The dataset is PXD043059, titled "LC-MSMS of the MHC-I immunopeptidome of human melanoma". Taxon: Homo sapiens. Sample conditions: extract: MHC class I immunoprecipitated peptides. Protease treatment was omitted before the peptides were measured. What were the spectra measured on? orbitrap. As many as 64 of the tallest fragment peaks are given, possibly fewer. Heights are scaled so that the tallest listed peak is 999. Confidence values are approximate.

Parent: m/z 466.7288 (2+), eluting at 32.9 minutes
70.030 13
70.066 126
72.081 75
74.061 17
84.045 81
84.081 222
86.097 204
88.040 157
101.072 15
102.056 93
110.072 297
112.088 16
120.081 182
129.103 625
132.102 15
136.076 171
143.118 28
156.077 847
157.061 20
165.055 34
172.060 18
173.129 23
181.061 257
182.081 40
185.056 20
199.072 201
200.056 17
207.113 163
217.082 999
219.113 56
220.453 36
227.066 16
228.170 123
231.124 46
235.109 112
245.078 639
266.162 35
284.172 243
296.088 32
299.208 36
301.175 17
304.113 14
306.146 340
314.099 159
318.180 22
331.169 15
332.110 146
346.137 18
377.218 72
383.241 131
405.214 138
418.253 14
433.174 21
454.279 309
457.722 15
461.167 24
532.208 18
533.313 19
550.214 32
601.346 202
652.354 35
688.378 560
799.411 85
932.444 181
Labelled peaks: V immonium = 72.08, E-H2O immonium = 84.05, K-NH3 immonium = 84.08, a1 = 88.04, E immonium = 102.06, H immonium = 110.07, F immonium = 120.08, y1 = 156.08, int. SF-CO = 207.11, a2 = 217.08, int. FA = 219.11, b2-H2O = 227.07, int. VK = 228.17, int. SF = 235.11, b2 = 245.08, y2-H2O = 266.16, y2 = 284.17, int. AVK = 299.21, y5++ = 301.18, a3 = 304.11, int. SFA = 306.15, b3-H2O = 314.10, int. FAV = 318.18, b3 = 332.11, y3 = 383.24, int. SFAV = 405.21, y4 = 454.28, p-H2O++ = 457.72, b4-H2O = 461.17, b5-H2O = 532.21, b5 = 550.21, y5 = 601.35, y6 = 688.38, y7-H2O = 799.41, p = 932.44
Best match: DESFAVKH
Certainty: very strong
Modifications: none
Chemical formula: C41H61N11O14
Calculated monoisotopic mass: 931.4399 Da
Precursor mass error: +3.3 ppm
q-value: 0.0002
Source protein: Peptidyl-prolyl cis-trans isomerase G (PPIG, Q13427)
Position in protein: 97-104
Species: Homo sapiens
Order not shown by the fragments: D1-E2